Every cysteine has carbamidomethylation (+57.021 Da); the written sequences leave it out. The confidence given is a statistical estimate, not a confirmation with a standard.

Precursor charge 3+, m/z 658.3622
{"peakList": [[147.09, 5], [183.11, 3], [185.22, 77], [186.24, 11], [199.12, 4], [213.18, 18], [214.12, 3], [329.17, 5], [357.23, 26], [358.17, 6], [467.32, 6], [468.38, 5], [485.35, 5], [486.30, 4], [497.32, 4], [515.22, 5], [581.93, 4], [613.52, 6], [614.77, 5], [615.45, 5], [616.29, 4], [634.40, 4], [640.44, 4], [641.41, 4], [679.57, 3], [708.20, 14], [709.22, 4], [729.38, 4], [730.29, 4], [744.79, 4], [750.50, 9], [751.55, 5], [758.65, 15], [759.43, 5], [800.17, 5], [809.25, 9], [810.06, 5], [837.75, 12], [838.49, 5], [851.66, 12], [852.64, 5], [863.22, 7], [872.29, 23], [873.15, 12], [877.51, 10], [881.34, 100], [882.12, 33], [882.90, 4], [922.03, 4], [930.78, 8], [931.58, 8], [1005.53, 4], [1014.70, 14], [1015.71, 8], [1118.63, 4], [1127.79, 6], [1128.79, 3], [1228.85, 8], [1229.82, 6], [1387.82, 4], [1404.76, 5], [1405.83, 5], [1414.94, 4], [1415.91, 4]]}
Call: LVSGTTGETLYTHKQPLK [confident, 99%]
Chemical formula: C88H145N23O28 | Calculated mass: 1972.0629 Da | Precursor mass error: +0.9 ppm | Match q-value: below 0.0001 | Protein: acid phosphatase (GAP50, A0A125YT84) | Protein positions: 348-365 | Measured neutral mass: 1972.065 Da | Order not fixed by the main ion series: G4-T5, Q15-L17
Fragment assignments: y_1 147.09; a_2 185.22; b_2 213.18; y_3 or b_4 357.23; y_4-H2O 467.32; y_4 485.35; y_5 613.52; y_11 2+ 679.57; y_12 2+ 708.20; y_6 750.50; y_6 isotope 751.55; y_13 2+ 758.65; y_14 2+ or b_15 2+ 809.25; y_15 2+ 837.75; y_7 851.66; y_7 isotope 852.64; y_16-H2O 2+ 872.29; y_16 2+ 881.34; y_17 2+ 930.78; y_8 1014.70; y_8 isotope 1015.71; y_9 1127.79; y_9 isotope 1128.79; y_10 1228.85; y_10 isotope 1229.82; y_12 1414.94; y_12 isotope 1415.91

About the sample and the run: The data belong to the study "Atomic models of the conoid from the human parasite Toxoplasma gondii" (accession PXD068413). Taxon: Toxoplasma gondii. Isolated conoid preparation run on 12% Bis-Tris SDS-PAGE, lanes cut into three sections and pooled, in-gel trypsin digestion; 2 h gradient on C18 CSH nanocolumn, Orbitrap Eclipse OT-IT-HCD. Peptides were generated by digestion with trypsin. Measurements were performed with Orbitrap Eclipse as the instrument. The fragment scans are low resolution (about ±0.5 m/z).